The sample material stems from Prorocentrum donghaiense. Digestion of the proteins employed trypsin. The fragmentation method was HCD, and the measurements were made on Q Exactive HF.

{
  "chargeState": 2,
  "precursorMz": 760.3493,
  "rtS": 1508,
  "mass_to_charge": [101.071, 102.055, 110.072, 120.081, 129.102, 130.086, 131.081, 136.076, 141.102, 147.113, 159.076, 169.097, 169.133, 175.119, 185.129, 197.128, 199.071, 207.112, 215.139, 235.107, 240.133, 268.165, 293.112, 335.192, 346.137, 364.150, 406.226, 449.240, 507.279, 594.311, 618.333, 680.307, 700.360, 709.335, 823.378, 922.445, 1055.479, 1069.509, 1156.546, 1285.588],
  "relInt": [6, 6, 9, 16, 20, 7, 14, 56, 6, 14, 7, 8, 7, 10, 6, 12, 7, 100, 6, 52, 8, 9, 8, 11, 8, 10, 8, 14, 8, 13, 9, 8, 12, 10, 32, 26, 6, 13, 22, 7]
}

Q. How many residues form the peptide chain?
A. 14 residues in total.

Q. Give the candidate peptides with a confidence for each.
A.
* AYESFVNDSTASTK: 99%

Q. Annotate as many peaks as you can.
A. 102.055 immonium E | 120.081 immonium F | 129.102 y1-H2O | 130.086 y1-NH3 | 131.081 int(AS-CO) | 136.076 immonium Y | 147.113 y1 | 159.076 int(AS) | 207.112 a2 | 235.107 b2 | 293.112 int(YE) | 335.192 y3 | 346.137 b3-H2O | 364.150 b3 | 406.226 y4 | 507.279 y5 | 594.311 y6 | 709.335 y7 | 823.378 y8 | 922.445 y9 | 1069.509 y10 | 1156.546 y11 | 1285.588 y12

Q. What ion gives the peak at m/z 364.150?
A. The peak at m/z 364.150 is the ion b3, which here means the first 3 residues (AYE), charge 1+.

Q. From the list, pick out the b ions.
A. b2 and b3.

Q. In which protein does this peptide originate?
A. Uncharacterized protein (PCOR1329_LOCUS81221, A0ABN9Y4H7, Prorocentrum cordatum), residues 670 to 683.

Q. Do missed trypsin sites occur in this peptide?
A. None.